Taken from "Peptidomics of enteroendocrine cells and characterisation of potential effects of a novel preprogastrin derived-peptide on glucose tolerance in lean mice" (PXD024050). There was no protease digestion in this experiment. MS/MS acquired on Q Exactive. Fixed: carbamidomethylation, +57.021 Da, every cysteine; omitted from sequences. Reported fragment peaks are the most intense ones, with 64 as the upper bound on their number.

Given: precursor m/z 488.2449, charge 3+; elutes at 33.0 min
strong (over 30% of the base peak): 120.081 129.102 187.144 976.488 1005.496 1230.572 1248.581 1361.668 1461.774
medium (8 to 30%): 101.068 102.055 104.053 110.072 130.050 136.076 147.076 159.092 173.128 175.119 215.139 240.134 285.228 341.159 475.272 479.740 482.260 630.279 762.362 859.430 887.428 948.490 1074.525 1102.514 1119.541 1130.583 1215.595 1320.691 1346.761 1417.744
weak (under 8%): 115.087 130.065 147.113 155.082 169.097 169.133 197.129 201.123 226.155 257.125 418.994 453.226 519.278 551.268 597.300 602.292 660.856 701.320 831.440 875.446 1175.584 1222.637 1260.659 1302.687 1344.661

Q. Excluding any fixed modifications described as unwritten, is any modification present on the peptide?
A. No, nothing to report.

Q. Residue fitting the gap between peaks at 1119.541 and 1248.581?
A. The observed gap, 129.040, agrees with the residue mass of glutamate (E), 129.043.

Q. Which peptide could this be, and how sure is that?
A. TLENPQRHPGWQ (confidence 0.99)

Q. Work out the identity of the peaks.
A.
147.08  y1+
1005.50  y8+
1119.54  y9+
1248.58  y10+
1361.67  y11+
215.14  b2+
976.49  b8+
1130.58  b10+
130.05  y1-NH3+
1102.51  y9-NH3+
1230.57  y10-H2O+
197.13  b2-H2O+
479.74  b8-H2O++
187.14  a2+
155.08  internal PG
341.16  internal PGW
519.28  internal PQRH
102.06  E immonium
110.07  H immonium
159.09  W immonium

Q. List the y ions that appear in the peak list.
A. y1, y8, y9, y10 and y11.

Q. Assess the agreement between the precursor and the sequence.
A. Theoretical m/z = 488.2444, thus error = +1.1 ppm.